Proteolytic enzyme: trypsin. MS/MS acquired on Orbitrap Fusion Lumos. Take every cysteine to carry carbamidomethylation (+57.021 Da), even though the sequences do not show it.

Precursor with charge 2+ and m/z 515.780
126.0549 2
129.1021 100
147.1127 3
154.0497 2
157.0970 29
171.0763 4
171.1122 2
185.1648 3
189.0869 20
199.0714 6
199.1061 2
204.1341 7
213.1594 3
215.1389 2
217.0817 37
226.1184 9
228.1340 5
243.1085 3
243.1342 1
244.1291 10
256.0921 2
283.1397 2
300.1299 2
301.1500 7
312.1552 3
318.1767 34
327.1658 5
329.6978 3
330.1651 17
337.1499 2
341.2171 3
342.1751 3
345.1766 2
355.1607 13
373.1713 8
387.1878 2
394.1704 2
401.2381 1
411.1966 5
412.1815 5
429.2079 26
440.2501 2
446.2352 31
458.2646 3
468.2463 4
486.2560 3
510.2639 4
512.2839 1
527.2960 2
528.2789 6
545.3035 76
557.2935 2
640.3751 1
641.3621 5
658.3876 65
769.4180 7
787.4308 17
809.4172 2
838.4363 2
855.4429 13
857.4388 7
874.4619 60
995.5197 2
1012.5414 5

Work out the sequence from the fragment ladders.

From precursor m/z 515.780 and charge 2+, the neutral mass comes to 1029.545 Da.

The y-ion series, read from the C-terminus, with a start of 19.018 (water plus a proton):
y1 147.1127: +128.0949 = K
y2 204.1341: +57.0214 = G
y3 318.1767: +114.0426 = N
y4 446.2352: +128.0585 = Q
y5 545.3035: +99.0683 = V
y6 658.3876: +113.0841 = L/I
y7 787.4308: +129.0432 = E
y8 874.4619: +87.0311 = S
The gap from the last y ion to the whole peptide (MH+) is 156.09, which corresponds to possibly R, or G + V

Beginning at a proton (1.007), read the b ions from the N-terminus:
b(n) 157.0970: +156.0897 = possibly R, or G + V
b(n) 244.1291: +87.0321 = S
b(n) 373.1713: +129.0422 = E
b(n) 486.2560: +113.0847 = L/I

These steps get as far as <156.0897>SELVQNGK, leaving the gaps open. Any L could be I.

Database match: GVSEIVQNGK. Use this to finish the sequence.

The gap of 156.0897 is GV, calculated 156.090.
Calculated mass 1029.545 Da; observed 1029.545 Da.

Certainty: 99%
What each peak is: a2 at 129.1021 | y1 at 147.1127 | b2 at 157.0970 | int. IV-CO at 185.1648 | int. SE-CO at 189.0869 | int. SE-H2O at 199.0714 | y2 at 204.1341 | int. IV at 213.1594 | int. EI-CO at 215.1389 | int. SE at 217.0817 | b3-H2O at 226.1184 | int. VQ at 228.1340 | int. QN at 243.1085 | int. EI at 243.1342 | b3 at 244.1291 | int. QNG at 300.1299 | y3-NH3 at 301.1500 | int. SEI-H2O at 312.1552 | y3 at 318.1767 | y6^2 at 329.6978 | int. SEI at 330.1651 | int. IVQ at 341.2171 | int. VQN at 342.1751 | a4 at 345.1766 | b4-H2O at 355.1607 | b4 at 373.1713 | y4-NH3 at 429.2079 | y4 at 446.2352 | b5-H2O at 468.2463 | b5 at 486.2560 | y5-NH3 at 528.2789 | y5 at 545.3035 | y6-NH3 at 641.3621 | y6 at 658.3876 | y7-H2O at 769.4180 | y7 at 787.4308 | b8-H2O at 809.4172 | y8-NH3 at 857.4388 | y8 at 874.4619